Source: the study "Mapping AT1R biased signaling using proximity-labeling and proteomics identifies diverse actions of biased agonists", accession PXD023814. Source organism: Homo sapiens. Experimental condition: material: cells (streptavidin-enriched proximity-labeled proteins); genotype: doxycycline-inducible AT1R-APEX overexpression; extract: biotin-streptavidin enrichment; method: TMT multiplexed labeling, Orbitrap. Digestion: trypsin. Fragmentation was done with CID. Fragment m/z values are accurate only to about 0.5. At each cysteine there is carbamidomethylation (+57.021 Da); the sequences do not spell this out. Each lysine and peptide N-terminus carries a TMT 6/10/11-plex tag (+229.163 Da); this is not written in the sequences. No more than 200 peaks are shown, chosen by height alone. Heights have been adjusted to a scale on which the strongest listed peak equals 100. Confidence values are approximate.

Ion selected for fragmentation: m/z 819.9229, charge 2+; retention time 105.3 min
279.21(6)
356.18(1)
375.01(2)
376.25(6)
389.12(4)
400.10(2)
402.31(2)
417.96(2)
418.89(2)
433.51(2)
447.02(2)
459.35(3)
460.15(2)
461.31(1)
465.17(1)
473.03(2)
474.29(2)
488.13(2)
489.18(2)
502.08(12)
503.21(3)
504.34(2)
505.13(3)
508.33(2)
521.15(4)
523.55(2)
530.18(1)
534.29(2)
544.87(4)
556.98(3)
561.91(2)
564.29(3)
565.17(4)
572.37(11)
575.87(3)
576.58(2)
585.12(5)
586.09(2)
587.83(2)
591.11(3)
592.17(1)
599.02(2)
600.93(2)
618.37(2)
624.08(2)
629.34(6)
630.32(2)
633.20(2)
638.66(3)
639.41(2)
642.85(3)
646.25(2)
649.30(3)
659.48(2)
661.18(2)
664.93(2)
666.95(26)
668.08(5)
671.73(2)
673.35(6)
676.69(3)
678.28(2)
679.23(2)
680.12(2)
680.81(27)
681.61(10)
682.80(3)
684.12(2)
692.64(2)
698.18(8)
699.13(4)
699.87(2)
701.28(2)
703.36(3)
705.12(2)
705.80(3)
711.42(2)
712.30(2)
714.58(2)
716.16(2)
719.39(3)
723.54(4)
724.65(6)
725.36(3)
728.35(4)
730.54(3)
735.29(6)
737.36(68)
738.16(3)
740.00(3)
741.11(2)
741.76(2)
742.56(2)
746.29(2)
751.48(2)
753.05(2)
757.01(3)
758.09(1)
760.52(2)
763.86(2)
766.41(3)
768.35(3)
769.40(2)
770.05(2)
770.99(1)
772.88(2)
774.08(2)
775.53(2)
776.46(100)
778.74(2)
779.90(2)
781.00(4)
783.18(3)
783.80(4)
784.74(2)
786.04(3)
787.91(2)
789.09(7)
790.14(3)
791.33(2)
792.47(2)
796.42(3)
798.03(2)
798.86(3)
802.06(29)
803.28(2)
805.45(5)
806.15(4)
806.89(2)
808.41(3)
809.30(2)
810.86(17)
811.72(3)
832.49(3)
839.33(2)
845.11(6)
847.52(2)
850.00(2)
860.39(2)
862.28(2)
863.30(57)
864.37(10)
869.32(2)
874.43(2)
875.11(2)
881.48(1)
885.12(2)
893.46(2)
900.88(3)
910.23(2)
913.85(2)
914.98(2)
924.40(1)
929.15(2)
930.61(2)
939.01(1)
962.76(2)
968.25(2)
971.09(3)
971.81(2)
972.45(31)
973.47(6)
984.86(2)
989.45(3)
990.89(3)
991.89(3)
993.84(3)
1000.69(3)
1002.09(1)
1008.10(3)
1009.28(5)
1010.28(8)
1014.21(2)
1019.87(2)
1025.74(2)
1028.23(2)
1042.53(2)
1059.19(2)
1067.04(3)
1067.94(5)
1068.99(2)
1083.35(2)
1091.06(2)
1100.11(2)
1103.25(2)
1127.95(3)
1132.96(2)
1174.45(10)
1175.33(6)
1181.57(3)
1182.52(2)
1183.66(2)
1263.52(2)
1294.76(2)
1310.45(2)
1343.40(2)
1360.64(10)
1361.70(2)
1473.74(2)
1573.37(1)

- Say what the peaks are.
  y2 = 279.21; b3 = 572.37; b4 = 629.34; b4 isotope = 630.32; y5 = 666.95; y5 isotope = 668.08; y6 = 766.41; b5 = 776.46; prec-18^2+ = 810.86; y7 = 863.30; y7 isotope = 864.37; b7 = 972.45; b7 isotope = 973.47; y8 = 1010.28; b9 = 1174.45; b9 isotope = 1175.33; b10 = 1360.64; b10 isotope = 1361.70

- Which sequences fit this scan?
  DNLGFPVSDWLF
P(correct): 0.99
Runners-up: n/a

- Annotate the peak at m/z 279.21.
  m/z 279.21 = y2; the last 2 residues (LF), charge 1+.